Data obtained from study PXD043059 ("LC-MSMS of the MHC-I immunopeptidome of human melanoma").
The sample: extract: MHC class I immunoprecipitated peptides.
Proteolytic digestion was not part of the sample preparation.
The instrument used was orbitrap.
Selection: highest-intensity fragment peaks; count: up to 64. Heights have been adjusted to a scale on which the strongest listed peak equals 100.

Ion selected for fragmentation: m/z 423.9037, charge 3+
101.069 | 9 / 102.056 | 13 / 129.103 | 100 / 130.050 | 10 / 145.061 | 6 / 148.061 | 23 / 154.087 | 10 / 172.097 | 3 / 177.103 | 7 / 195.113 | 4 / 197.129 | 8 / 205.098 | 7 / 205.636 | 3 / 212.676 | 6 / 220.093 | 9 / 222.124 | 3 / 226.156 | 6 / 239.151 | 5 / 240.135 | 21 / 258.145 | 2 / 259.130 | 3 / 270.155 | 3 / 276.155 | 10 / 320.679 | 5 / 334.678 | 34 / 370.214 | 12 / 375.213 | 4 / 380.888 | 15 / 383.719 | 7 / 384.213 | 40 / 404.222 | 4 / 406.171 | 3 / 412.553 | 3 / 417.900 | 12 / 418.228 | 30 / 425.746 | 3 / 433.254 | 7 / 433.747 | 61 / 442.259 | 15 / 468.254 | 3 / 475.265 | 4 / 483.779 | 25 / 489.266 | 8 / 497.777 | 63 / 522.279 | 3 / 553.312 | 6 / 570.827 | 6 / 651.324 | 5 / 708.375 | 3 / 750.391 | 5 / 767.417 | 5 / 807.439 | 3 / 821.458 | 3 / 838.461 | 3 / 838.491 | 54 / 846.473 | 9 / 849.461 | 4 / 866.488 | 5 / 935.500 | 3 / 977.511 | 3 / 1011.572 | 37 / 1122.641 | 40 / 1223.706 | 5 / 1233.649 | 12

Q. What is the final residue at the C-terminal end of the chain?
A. E, glutamate.

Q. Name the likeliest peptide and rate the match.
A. RPREEVVQKE
Est. probability: 0.99
Other possibilities: -

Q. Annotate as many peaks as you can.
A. 102.056 (imm E) | 130.050 (y1-H2O) | 148.061 (y1) | 205.636 (b3++) | 258.145 (y2-H2O) | 259.130 (y2-NH3) | 270.155 (b4++) | 276.155 (y2) | 334.678 (b5++) | 384.213 (b6++) | 417.900 (parent-H2O+++) | 418.228 (parent-NH3+++) | 433.747 (b7++) | 489.266 (b8-NH3++) | 497.777 (b8++) | 522.279 (b4-NH3) | 553.312 (b9-NH3++) | 651.324 (b5-NH3) | 750.391 (b6-NH3) | 767.417 (b6) | 838.491 (a7) | 849.461 (b7-NH3) | 866.488 (b7) | 977.511 (b8-NH3) | 1122.641 (b9)

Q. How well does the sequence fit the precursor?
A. We calculate m/z 423.9018, so the error is +4.4 ppm.

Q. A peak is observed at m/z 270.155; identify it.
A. What appears at m/z 270.155 is b4++, namely the first 4 residues (RPRE), charge 2+.

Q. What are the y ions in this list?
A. y1 and y2.

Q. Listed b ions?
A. b3, b4, b5, b6, b7, b8 and b9.